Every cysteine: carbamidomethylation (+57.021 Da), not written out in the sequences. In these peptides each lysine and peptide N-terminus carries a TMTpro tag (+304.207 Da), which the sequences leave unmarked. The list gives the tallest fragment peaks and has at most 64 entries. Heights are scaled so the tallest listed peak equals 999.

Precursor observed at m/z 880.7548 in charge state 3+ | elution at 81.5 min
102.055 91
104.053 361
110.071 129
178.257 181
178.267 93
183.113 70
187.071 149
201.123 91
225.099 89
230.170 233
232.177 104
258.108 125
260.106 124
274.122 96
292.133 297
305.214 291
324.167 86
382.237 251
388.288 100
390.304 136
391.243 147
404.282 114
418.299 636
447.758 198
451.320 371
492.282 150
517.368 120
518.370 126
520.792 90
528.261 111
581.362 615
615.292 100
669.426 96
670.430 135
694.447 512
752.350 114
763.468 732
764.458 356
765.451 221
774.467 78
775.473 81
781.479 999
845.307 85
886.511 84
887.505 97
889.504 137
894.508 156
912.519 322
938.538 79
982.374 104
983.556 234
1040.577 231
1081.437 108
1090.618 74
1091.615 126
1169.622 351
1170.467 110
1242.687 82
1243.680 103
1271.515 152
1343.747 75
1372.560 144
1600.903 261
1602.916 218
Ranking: {"LYLSMAGEVTTCEEHSHVCL": 0.99}
Elemental formula: C106[13C]7H179N27[15N]2O37S3
Matched intensity: 61%
Bond coverage: 15 of 19
Source protein: Gamma-sarcoglycan (Sgcg, P82348)
Location: 272-291
Measured neutral mass: 2639.243 Da
Identified fragments:
- immonium E, 102.055
- immonium M, 104.053
- immonium H, 110.071
- int LS-H2O, 183.113
- int GE, 187.071
- int LS, 201.123
- int HS, 225.099
- int AGE, 258.108
- int VC, 260.106
- y2-H2O, 274.122
- y2, 292.133
- cleaved tag, 305.214
- int SHV, 324.167
- a1, 390.304
- b1, 418.299
- y4, 528.261
- b2, 581.362
- y5, 615.292
- b3, 694.447
- y6, 752.350
- b4-H2O, 763.468
- b4, 781.479
- b5-H2O, 894.508
- b5, 912.519
- b6, 983.556
- b7, 1040.577
- b8, 1169.622
- y9, 1170.467
- y10, 1271.515
- y11, 1372.560

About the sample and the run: In terms of species, the sample is from Mus musculus. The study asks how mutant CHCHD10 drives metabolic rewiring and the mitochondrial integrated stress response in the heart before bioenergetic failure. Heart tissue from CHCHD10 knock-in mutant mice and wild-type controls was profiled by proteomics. Experimental condition: material: heart. Digestion: trypsin. Fragmentation: HCD; instrument: Orbitrap Fusion Lumos.